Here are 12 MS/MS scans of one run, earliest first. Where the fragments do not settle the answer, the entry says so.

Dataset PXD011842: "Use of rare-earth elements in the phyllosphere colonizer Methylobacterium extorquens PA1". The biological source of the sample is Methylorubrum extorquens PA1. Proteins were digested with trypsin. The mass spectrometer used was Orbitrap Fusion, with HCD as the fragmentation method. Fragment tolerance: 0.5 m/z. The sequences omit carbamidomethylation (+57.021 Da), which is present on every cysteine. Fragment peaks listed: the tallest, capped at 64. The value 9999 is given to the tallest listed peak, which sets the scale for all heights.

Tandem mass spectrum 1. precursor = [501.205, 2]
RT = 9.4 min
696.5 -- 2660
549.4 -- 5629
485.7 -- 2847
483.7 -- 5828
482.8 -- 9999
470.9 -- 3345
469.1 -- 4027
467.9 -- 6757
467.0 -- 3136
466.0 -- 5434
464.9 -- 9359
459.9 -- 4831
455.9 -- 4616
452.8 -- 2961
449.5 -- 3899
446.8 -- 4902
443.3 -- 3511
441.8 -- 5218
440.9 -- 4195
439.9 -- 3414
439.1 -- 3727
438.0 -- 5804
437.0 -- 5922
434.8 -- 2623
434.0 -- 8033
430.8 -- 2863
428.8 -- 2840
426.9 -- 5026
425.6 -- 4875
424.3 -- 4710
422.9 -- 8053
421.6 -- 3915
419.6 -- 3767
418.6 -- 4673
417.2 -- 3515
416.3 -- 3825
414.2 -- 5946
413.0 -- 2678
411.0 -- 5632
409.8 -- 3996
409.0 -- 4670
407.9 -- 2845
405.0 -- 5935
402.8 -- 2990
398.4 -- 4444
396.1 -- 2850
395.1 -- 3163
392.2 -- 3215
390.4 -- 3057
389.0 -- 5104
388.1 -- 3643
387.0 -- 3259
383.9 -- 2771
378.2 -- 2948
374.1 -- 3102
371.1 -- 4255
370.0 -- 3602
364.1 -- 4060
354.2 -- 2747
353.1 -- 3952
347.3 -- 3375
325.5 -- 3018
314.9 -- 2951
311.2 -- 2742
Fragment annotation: 347.3 y3 | 549.4 y5 | 696.5 y6
Best hit: M(ox)SAM(ox)DSATR
Conf.: 90%
Other possibilities: -
Matched intensity: 4%

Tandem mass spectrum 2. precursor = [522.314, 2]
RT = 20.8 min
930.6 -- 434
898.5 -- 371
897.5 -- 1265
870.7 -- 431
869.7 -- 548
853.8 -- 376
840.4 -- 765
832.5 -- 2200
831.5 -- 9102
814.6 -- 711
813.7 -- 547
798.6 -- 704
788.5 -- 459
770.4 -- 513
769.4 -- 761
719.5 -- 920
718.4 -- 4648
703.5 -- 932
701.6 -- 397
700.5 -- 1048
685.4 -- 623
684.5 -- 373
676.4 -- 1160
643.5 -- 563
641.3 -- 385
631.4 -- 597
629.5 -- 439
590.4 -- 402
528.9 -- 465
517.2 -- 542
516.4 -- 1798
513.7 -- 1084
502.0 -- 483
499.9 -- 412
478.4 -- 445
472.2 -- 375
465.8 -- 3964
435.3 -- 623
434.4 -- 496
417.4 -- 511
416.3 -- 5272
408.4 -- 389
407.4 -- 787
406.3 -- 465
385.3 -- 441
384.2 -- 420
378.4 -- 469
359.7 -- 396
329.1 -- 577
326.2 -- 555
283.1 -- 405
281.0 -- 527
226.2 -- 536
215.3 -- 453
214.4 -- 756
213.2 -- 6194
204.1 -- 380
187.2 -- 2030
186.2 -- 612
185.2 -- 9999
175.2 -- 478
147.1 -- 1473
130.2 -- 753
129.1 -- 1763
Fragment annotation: 147.1 y1 | 516.4 y4 | 631.4 y5 | 718.4 y6 | 359.7 y6++ | 831.5 y7 | 416.3 y7++ | 930.6 y8 | 465.8 y8++ | 213.2 b2 | 326.2 b3 | 684.5 b6 | 897.5 b8 | 129.1 y1-H2O | 700.5 y6-H2O | 185.2 a2 | 385.3 a4 | 517.2 y4 M+1 | 701.6 y6-H2O M+1 | 719.5 y6 M+1 | 832.5 y7 M+1 | 898.5 b8 M+1
Best hit: LVLSDRNVK
Conf.: 99%
Other possibilities: -
Matched intensity: 68%

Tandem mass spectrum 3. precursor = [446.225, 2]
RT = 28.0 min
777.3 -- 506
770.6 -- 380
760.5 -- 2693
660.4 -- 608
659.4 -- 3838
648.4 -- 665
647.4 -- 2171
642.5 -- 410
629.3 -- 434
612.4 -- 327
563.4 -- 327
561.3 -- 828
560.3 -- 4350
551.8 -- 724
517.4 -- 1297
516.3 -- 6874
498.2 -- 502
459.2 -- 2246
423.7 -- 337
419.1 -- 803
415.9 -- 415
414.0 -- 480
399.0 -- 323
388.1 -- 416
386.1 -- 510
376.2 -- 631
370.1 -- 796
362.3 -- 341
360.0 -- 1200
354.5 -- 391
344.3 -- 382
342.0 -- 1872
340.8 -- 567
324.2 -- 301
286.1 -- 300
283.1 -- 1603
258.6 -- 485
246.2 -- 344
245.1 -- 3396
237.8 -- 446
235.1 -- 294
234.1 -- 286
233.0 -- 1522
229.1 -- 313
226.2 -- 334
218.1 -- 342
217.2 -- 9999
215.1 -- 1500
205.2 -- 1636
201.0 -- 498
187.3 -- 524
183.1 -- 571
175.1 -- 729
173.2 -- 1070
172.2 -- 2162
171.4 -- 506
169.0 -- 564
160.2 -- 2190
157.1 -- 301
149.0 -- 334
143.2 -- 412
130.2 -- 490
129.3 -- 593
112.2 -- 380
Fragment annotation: 362.3 y3 | 419.1 y4 | 516.3 y5 | 647.4 y6 | 760.5 y7 | 245.1 b2 | 376.2 b3 | 344.3 y3-H2O | 498.2 y5-H2O | 629.3 y6-H2O | 217.2 a2 | 517.4 y5 M+1 | 648.4 y6 M+1
Best hit: MLMPGQSK
Conf.: 99%
Other possibilities: -
Matched intensity: 41%

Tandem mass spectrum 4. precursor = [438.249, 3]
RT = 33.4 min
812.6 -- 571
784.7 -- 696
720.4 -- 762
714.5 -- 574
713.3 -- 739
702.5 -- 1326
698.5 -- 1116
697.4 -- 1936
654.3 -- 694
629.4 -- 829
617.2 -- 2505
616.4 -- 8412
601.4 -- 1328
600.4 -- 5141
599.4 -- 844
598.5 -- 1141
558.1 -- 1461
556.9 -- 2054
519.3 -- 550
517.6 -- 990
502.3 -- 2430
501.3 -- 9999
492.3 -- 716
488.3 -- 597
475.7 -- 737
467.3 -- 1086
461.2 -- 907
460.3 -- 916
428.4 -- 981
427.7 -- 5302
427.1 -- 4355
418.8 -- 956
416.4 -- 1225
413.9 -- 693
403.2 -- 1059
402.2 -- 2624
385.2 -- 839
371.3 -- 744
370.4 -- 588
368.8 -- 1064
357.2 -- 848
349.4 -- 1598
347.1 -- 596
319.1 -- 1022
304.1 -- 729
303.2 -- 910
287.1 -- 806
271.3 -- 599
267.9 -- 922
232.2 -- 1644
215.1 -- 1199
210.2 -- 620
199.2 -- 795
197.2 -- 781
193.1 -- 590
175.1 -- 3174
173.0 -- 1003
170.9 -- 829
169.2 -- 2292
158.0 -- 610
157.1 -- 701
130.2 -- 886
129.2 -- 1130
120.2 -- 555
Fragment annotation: 175.1 y1 | 402.2 y3 | 600.4 y5 | 697.4 y6 | 349.4 y6++ | 616.4 b6 | 713.3 b7 | 157.1 y1-H2O | 129.2 a1 | 357.2 b3 or b7++ | 501.3 y4 or b5 | 601.4 y5 M+1 | 617.2 b6 M+1 | 698.5 y6 M+1
Best hit: RLSSGDPVVNLR
Conf.: 99%
Other possibilities: -
Matched intensity: 43%

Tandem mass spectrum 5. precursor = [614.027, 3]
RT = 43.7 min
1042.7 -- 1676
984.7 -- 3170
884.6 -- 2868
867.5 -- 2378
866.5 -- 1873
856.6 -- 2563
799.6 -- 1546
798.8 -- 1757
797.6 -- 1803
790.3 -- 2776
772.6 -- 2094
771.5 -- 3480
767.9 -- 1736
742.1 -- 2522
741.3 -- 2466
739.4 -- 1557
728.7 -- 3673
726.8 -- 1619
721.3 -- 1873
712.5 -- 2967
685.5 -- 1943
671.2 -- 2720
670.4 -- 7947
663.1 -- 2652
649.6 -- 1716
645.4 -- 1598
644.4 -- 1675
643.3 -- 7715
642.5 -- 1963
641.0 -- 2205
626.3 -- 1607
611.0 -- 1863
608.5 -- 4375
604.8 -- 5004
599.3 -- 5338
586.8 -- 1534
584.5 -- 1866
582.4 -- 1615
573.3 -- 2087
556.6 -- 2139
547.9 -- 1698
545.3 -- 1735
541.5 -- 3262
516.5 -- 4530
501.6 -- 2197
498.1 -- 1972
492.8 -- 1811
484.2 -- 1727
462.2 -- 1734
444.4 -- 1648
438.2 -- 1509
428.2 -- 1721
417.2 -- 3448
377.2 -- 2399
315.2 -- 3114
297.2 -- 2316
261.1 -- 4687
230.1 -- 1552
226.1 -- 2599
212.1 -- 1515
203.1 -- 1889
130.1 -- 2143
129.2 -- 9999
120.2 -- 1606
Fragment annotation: 261.1 y2 | 417.2 y4 | 516.5 y5 | 728.7 y7 | 856.6 y8 | 1042.7 y10 | 541.5 b5 | 670.4 b6 | 984.7 b9 | 663.1 b12++ | 712.5 b13++ | 741.3 b14++ | 547.9 b10-H2O++ | 129.2 a1 or y1-H2O | 671.2 b6 M+1
Best hit: RISAIEKGEQIVVGVNK
Conf.: 99%
Other possibilities: -
Matched intensity: 34%

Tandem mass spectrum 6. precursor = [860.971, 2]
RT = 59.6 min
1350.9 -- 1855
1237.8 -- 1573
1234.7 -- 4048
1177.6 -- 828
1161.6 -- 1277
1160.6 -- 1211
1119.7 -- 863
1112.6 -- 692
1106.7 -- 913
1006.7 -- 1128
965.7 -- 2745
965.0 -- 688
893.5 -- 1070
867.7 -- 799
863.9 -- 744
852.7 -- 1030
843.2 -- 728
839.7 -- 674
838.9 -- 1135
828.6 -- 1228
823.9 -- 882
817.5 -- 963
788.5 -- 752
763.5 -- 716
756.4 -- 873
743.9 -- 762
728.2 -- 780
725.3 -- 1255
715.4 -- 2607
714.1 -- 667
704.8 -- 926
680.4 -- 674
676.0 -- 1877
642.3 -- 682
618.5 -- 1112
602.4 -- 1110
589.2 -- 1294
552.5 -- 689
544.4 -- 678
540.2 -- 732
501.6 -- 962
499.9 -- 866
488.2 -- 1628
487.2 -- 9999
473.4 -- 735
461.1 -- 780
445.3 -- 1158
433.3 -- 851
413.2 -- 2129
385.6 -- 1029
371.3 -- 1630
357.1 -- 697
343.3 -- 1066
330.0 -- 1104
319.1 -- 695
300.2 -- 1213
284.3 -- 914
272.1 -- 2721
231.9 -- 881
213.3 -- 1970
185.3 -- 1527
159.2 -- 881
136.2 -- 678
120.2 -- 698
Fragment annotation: 319.1 y3 | 487.2 y5 | 602.4 y6 | 715.4 y7 | 828.6 y8 | 965.7 y9 | 1237.8 y12 | 1350.9 y13 | 676.0 y13++ | 817.5 y16++ | 159.2 b2 | 272.1 b3 | 371.3 b4 | 756.4 b8 | 893.5 b9 | 1006.7 b10 | 1119.7 b11 | 1234.7 b12 | 343.3 a4 | 488.2 y5 M+1
Best hit: SALVLSNAHLLDPASGR
Conf.: 99%
Other possibilities: -
Matched intensity: 49%

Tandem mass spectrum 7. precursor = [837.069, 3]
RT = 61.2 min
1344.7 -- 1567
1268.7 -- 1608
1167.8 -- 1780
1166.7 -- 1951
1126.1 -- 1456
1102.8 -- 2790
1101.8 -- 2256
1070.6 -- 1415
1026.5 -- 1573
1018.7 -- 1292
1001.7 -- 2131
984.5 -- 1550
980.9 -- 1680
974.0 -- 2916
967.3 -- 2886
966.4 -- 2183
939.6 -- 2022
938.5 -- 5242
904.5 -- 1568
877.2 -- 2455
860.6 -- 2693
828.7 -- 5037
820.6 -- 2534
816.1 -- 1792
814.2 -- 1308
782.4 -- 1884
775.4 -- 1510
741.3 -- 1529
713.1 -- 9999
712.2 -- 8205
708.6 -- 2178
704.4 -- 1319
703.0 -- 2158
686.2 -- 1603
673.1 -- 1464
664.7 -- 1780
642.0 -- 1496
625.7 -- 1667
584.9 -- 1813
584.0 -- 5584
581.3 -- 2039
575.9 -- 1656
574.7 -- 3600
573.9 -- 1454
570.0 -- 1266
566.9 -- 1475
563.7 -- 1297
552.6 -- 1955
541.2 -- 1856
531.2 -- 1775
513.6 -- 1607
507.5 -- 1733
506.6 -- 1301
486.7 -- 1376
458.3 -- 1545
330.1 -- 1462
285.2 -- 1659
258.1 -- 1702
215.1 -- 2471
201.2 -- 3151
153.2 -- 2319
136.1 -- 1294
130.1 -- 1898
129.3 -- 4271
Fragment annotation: 581.3 y5 | 938.5 y9 | 1166.7 y11 | 584.0 y11++ | 285.2 b5++ | 129.3 y1-H2O | 574.7 y11-H2O++ | 712.2 y14++ or b13-H2O++ | 136.1 Y immonium | 939.6 y9 M+1 | 1167.8 y11 M+1
Best hit: IKDPDEWTTGAEPMTGAQASYLK
Conf.: 60%
Other possibilities: -

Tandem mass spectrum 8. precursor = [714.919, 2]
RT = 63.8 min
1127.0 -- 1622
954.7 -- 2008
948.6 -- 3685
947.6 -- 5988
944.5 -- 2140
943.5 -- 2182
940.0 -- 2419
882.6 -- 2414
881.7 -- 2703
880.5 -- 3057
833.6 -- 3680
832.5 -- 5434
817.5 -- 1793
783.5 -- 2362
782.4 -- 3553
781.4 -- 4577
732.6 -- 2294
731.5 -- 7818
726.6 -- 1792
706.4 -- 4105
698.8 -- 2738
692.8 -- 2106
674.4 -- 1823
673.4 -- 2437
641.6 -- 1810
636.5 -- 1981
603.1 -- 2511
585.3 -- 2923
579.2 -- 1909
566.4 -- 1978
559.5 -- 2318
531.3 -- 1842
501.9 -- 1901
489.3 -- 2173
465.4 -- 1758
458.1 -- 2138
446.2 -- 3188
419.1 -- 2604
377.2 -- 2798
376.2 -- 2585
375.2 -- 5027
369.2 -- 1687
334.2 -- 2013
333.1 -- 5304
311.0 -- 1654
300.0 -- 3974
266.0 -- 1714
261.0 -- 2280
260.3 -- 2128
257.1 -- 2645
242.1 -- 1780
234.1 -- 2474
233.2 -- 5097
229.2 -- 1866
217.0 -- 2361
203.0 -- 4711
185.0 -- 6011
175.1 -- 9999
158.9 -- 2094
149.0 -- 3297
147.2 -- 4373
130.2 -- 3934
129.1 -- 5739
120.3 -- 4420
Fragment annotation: 147.2 y1 | 260.3 y2 | 943.5 b8 | 129.1 y1-H2O | 242.1 y2-H2O | 585.3 b5-NH3
Best hit: KTQDEVIEIILK
Conf.: 85%
Other possibilities: -
Matched intensity: 10%

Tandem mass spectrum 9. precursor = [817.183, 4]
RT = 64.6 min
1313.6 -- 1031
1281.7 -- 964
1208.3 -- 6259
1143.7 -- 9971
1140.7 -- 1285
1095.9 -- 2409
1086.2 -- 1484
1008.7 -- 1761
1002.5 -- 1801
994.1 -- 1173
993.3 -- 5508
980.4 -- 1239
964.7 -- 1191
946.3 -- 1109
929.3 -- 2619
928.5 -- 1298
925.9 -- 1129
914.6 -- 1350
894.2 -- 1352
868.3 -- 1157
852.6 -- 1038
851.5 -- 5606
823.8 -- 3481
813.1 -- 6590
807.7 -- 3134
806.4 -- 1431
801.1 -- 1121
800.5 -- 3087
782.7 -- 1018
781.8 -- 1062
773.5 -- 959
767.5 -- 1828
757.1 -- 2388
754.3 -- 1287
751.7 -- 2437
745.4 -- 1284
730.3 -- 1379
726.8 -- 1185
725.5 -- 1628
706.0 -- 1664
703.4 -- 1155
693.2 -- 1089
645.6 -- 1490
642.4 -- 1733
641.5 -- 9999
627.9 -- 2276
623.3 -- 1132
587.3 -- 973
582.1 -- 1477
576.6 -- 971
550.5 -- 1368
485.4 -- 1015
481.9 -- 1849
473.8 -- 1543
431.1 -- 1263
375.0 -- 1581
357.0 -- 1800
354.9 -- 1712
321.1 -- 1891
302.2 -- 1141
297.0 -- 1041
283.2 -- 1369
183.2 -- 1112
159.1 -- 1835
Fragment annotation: 641.5 y6 | 851.5 y8 | 1095.9 y10 | 1281.7 y11 | 706.0 y12++ | 894.2 y23+++ | 964.7 y25+++ | 375.0 b3 | 587.3 b5 | 823.8 b14++ | 928.5 b16++ | 993.3 b17++ | 1086.2 b18++ | 1143.7 b19++ | 1313.6 b22++ | 813.1 parent-H2O++++ | 159.1 W immonium | 642.4 y6 M+1
Best hit: MDQVLQHALVRQPEPIEWDEPLPAKTPK
Conf.: 99%
Other possibilities: -
Matched intensity: 44%

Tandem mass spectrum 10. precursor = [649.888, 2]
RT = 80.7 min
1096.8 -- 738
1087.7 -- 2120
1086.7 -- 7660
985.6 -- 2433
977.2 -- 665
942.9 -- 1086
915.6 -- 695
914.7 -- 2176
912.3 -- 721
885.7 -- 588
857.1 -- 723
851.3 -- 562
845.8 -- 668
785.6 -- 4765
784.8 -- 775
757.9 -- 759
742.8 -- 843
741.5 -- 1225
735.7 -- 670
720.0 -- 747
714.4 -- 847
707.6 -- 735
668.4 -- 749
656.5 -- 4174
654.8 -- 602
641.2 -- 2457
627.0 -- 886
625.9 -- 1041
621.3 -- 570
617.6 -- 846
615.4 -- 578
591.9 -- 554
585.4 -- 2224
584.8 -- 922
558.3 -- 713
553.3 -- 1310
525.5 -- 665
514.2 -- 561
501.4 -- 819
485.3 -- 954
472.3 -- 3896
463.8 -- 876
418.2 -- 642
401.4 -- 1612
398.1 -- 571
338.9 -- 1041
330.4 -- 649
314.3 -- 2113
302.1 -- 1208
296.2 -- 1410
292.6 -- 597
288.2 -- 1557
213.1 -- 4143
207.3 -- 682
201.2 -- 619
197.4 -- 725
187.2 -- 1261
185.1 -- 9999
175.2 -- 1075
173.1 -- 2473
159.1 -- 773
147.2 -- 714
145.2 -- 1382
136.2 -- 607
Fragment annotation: 175.2 y1 | 288.2 y2 | 401.4 y3 | 472.3 y4 | 585.4 y5 | 656.5 y6 | 785.6 y7 | 914.7 y8 | 985.6 y9 | 1086.7 y10 | 213.1 b2 | 314.3 b3 | 514.2 b5 | 714.4 b7 | 296.2 b3-H2O | 185.1 a2 | 615.4 a6 | 1096.8 a11 | 641.2 parent-H2O++ | 915.6 y8 M+1 | 1087.7 y10 M+1
Best hit: VITAEEAIALIR
Conf.: 99%
Other possibilities: -
Matched intensity: 61%

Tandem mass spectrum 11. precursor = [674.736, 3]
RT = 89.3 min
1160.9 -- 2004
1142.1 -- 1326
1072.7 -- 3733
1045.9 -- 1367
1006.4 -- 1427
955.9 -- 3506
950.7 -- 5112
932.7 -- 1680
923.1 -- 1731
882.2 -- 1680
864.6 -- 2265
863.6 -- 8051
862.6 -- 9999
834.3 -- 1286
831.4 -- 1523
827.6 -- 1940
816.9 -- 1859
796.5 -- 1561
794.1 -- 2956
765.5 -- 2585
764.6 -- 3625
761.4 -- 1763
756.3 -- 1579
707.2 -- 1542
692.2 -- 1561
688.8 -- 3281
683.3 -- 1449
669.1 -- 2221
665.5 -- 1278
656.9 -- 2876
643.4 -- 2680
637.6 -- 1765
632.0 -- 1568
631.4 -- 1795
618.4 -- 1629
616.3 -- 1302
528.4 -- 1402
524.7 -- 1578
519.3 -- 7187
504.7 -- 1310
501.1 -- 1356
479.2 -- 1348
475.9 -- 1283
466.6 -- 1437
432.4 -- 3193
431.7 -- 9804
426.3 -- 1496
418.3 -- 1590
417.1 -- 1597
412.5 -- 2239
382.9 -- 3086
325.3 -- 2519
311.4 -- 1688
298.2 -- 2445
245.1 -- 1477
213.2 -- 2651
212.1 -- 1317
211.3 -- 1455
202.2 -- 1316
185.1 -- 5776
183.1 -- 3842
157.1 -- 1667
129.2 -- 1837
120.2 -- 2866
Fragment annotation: 519.3 y5 | 618.4 y6 | 765.5 y7 | 862.6 y8 | 1072.7 y10 | 665.5 b6 | 764.6 b7 | 382.9 b7++ | 950.7 b9 | 475.9 b9++ | 1160.9 b11 | 129.2 y1-H2O | 932.7 b9-H2O | 827.6 b16-H2O++ | 669.1 parent-H2O+++ | 120.2 F immonium
Best hit: GQRLPLVVSPLPFVPAGFK
Conf.: 99%
Other possibilities: -
Matched intensity: 32%

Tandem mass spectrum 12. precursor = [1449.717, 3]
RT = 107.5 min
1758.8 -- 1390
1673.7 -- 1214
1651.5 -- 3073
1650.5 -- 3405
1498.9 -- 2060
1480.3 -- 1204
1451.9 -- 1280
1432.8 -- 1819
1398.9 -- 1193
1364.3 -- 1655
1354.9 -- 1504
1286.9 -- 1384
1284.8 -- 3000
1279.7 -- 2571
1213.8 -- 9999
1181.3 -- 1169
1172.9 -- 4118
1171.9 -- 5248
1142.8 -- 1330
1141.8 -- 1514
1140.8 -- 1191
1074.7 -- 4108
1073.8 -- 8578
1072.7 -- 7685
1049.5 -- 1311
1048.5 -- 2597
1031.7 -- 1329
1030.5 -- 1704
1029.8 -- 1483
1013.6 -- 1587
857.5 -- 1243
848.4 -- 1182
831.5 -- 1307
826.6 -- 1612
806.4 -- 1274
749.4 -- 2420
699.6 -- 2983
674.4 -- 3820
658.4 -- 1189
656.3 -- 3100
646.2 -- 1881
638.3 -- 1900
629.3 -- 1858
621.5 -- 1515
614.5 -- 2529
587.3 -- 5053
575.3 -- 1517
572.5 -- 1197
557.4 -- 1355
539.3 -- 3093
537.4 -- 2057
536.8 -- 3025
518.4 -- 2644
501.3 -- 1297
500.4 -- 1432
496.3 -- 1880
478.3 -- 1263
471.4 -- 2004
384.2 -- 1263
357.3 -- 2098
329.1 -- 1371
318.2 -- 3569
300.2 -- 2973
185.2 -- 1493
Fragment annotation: 1072.7 y9 | 536.8 y9++ | 1171.9 y10 | 1284.8 y11 | 699.6 y12++ | 1650.5 y30++ | 318.2 b3 | 518.4 b5 | 575.3 b6 | 1048.5 b10 | 1432.8 b14 | 185.2 b2-H2O | 300.2 b3-H2O | 500.4 b5-H2O | 557.4 b6-H2O | 674.4 y5 or b7 | 1049.5 b10 M+1 | 1172.9 y10 M+1
Best hit: TTDVTGVCTLPEGTEMVMPGDNVTMDVVLIVPVAMEEKLR
Conf.: 90%
Other possibilities: -
Matched intensity: 35%